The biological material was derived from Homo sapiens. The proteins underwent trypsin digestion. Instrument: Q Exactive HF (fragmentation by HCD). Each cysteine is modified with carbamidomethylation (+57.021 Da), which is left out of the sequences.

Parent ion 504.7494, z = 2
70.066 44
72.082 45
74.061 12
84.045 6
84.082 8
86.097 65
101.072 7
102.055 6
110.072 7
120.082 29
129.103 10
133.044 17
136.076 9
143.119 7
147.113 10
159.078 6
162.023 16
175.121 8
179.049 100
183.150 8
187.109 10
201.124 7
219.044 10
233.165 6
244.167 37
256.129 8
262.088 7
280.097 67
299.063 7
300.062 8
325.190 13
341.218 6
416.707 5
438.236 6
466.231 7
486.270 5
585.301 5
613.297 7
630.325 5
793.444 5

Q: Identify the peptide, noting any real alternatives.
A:
#1 TGPLNFVTC (99%)

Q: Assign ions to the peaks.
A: 70.066 immonium P | 72.082 immonium V | 74.061 a1 | 86.097 immonium L/I | 120.082 immonium F | 133.044 immonium C(cam) | 159.078 b2 | 179.049 y1 | 201.124 VT internal | 256.129 b3 | 262.088 y2-18 | 280.097 y2 | 325.190 PLN internal | 466.231 b5-17 | 613.297 b6-17 | 630.325 b6

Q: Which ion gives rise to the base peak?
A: For m/z 179.049, the assignment is y1: the last residue (C), charge 1+.